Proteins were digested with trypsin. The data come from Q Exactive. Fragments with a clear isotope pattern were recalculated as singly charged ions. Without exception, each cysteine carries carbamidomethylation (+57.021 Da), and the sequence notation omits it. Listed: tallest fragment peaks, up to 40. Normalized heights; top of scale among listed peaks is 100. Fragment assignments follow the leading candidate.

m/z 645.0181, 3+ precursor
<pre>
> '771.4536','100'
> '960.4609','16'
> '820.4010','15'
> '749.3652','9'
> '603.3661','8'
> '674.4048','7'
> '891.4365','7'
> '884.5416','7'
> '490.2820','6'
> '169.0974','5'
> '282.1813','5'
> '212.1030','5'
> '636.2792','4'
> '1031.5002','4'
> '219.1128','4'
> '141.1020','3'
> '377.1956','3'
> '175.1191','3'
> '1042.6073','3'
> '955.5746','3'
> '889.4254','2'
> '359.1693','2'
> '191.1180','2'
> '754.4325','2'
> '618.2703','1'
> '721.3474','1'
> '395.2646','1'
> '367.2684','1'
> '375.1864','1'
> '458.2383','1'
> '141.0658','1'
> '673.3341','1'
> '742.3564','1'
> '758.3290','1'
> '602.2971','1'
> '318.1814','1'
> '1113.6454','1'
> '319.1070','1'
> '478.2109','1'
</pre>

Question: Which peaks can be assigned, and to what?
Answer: y1 = 175.12 | y3 = 377.20 | y4 = 490.28 | y5 = 603.37 | y6 = 674.40 | y7 = 771.45 | y8 = 884.54 | y9 = 955.57 | y10 = 1042.61 | y11 = 1113.65 | b2 = 219.11 | b3 = 318.18 | b4 = 478.21 | b6 = 636.28 | b7 = 749.37 | b8 = 820.40 | b9 = 891.44 | y7-NH3 = 754.43 | b6-H2O = 618.27 | b10-H2O = 960.46 | b11-H2O = 1031.50 | a2 = 191.12 | internal-PA-CO = 141.10 | internal-PA = 169.10 | internal-ALP = 282.18 | internal-CSA = 319.11 | internal-LPAL = 395.26

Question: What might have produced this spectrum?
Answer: FAVCSALAASALPALIMAR - 99%

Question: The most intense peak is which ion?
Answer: At m/z 771.4536 the ion is y7, which denotes the last 7 residues (PALIMAR), charge 1+.